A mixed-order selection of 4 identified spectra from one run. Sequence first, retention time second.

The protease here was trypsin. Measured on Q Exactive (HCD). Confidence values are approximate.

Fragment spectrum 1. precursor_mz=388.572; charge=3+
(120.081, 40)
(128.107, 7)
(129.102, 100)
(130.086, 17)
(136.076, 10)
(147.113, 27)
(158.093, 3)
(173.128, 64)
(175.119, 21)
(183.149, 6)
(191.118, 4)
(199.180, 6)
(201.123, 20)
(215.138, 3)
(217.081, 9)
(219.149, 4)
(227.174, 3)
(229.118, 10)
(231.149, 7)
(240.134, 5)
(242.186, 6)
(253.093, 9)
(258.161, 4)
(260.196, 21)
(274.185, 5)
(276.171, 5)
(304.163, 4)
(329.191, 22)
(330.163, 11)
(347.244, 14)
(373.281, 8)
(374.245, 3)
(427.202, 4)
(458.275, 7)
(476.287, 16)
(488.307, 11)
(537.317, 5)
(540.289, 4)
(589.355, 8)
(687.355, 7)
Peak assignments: 147.11 y1; 260.20 y2; 373.28 y3; 488.31 y4; 589.36 y5; 201.12 b2; 476.29 b4; 129.10 y1-18; 130.09 y1-17; 242.19 y2-18; 458.28 b4-18; 173.13 a2; 199.18 internal LL-28; 217.08 internal TD; 227.17 internal LL; 229.12 internal DL; 276.17 internal KF; 330.16 internal TDL; 120.08 imm F
Potential peptides: {"SIKFVTDLLK": "99%"}
RT (min): 58.7

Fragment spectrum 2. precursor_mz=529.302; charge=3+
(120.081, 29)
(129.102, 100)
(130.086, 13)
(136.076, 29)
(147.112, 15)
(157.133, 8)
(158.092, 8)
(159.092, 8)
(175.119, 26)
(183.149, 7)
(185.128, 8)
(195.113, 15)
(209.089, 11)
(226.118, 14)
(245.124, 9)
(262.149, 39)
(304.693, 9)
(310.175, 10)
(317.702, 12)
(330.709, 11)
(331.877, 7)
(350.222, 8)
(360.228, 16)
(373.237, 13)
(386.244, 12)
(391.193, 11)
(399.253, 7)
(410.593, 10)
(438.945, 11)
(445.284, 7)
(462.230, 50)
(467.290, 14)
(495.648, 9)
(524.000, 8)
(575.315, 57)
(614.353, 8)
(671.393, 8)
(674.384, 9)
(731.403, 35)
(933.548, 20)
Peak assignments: 175.12 y1; 262.15 y2; 391.19 y3; 462.23 y4; 575.32 y5; 674.38 y6; 731.40 y7; 129.10 b2^2+; 614.35 b5; 158.09 y1-17; 245.12 y2-17; 157.13 internal IA-28; 185.13 internal IA
Potential peptides: {"KKIDELQGVIAESR": "99%"}
RT (min): 56.7

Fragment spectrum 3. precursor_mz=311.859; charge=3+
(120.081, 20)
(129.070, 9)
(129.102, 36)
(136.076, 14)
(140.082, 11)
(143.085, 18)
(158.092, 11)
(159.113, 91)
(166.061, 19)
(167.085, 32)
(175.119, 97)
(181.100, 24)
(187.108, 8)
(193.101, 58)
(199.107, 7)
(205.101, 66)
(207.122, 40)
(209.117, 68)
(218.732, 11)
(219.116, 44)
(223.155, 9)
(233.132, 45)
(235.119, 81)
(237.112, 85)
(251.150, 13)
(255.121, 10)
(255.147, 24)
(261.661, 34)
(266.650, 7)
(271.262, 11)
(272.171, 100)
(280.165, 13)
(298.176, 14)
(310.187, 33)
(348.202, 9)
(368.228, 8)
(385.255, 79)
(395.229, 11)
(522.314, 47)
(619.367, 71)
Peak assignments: 175.12 y1; 272.17 y2; 385.26 y3; 522.31 y4; 261.66 y4^2+; 619.37 y5; 310.19 y5^2+; 158.09 y1-17; 255.15 y2-17; 368.23 y3-17; 199.11 b2-17; 298.18 b3-17; 395.23 b4-17; 266.65 b5-17^2+; 348.20 internal PHL
Potential peptides: {"KSVPHLPR": "99%"}
RT (min): 73.3

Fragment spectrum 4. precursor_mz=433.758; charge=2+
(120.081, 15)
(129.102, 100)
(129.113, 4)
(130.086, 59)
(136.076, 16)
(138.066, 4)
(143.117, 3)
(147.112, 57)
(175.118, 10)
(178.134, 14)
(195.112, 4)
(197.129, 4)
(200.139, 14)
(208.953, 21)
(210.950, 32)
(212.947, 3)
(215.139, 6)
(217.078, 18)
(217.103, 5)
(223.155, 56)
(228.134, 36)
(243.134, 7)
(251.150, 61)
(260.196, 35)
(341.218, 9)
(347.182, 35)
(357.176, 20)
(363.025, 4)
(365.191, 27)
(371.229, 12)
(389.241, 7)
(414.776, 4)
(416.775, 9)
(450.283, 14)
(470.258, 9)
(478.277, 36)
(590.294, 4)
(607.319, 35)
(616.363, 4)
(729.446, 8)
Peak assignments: 147.11 y1; 260.20 y2; 389.24 y3; 616.36 y5; 729.45 y6; 251.15 b2; 365.19 b3; 478.28 b4; 607.32 b5; 129.10 y1-18; 130.09 y1-17; 371.23 y3-18; 347.18 b3-18; 590.29 b5-17; 223.16 a2; 450.28 a4; 200.14 internal LN-28; 215.14 internal IE-28; 228.13 internal LN; 243.13 internal IE; 341.22 internal LNI; 357.18 internal NIE; 470.26 internal LNIE
Potential peptides: {"HLNIEIK": "99%"}
RT (min): 32.0